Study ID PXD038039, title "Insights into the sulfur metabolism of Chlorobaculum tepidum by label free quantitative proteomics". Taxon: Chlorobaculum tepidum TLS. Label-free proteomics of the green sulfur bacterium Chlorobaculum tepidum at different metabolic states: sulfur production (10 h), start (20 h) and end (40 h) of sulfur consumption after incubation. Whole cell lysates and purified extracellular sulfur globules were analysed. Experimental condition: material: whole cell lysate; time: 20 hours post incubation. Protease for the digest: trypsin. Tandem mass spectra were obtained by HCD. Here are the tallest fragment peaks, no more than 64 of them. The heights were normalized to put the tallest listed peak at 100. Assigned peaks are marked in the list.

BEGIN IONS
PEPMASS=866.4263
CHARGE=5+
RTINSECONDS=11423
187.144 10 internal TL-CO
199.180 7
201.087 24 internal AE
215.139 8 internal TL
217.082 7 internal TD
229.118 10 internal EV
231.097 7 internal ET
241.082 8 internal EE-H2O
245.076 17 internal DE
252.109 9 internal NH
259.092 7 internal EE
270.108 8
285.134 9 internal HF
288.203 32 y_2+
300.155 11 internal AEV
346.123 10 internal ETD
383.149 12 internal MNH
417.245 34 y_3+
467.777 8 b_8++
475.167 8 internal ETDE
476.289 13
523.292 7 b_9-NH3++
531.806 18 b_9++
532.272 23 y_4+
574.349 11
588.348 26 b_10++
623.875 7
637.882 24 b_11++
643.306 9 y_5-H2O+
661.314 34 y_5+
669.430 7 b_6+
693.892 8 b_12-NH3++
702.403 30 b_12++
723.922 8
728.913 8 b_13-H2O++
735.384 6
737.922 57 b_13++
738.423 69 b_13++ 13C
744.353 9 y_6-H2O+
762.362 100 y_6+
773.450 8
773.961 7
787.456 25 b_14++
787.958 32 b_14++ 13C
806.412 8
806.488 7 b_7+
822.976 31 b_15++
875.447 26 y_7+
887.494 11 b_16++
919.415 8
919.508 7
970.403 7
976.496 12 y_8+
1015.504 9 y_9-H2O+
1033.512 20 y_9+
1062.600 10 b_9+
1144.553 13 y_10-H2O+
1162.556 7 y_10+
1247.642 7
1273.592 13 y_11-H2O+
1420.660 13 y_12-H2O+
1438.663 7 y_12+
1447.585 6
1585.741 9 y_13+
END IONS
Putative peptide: KKAEVLHQQLVEAVAETDEELMNHFFEEGTLTEDELR, 99%
PTMs: none
Chemical formula: C188H295N49O66S
Matched intensity: 88%
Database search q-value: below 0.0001
Protein: Elongation factor G (fusA-2, Q8KG26)
Location: 204-240
Measured neutral mass: 4327.095 Da
Order not shown by the fragments: K1-L6, T17-H24, F26-E27, L36-R37